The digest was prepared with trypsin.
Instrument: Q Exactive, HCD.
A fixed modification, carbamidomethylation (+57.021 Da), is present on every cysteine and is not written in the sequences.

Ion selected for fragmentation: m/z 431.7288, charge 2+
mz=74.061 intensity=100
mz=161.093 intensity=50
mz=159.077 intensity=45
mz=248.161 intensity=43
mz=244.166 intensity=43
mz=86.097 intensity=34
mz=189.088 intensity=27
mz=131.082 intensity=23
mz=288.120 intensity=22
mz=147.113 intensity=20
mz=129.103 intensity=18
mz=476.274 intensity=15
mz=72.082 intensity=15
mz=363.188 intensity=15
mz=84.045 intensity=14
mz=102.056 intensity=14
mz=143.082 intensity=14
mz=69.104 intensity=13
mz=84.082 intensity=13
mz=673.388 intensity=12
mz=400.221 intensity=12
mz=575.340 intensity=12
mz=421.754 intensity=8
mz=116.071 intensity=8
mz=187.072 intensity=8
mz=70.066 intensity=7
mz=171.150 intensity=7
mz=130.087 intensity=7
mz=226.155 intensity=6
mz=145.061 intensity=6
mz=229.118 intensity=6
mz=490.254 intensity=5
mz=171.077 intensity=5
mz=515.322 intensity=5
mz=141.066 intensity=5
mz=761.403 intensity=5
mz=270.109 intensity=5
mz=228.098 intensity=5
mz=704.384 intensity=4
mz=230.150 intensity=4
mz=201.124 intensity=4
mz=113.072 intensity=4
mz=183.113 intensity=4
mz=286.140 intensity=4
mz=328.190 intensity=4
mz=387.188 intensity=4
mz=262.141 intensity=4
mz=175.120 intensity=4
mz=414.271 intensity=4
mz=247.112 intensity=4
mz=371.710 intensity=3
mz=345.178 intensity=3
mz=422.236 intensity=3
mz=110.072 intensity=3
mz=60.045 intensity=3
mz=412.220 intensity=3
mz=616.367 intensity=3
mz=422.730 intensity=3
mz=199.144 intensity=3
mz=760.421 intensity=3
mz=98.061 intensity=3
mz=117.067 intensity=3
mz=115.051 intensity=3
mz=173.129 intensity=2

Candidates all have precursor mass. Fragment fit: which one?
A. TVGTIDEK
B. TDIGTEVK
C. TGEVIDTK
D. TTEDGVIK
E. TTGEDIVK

C
Matched fragment ions of the b and y series: 3 for A, 4 for B, 10 for C, 2 for D and 2 for E.

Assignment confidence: very strong, 99%
Assignments: 72.082 = Imm-V; 74.061 = a1; 84.045 = Imm-E-H2O; 84.082 = Imm-K-NH3; 86.097 = Imm-L/I; 102.056 = Imm-E; 129.103 = y1-H2O; 130.087 = y1-NH3; 131.082 = a2; 141.066 = b2-H2O; 147.113 = y1; 159.077 = b2; 187.072 = int(GE); 201.124 = int(EV-CO); 229.118 = int(EV); 230.150 = y2-H2O; 248.161 = y2; 270.109 = b3-H2O; 286.140 = int(GEV); 288.120 = b3; 328.190 = int(VID); 345.178 = y3-H2O; 363.188 = y3; 387.188 = b4; 476.274 = y4; 575.340 = y5; 704.384 = y6; 761.403 = y7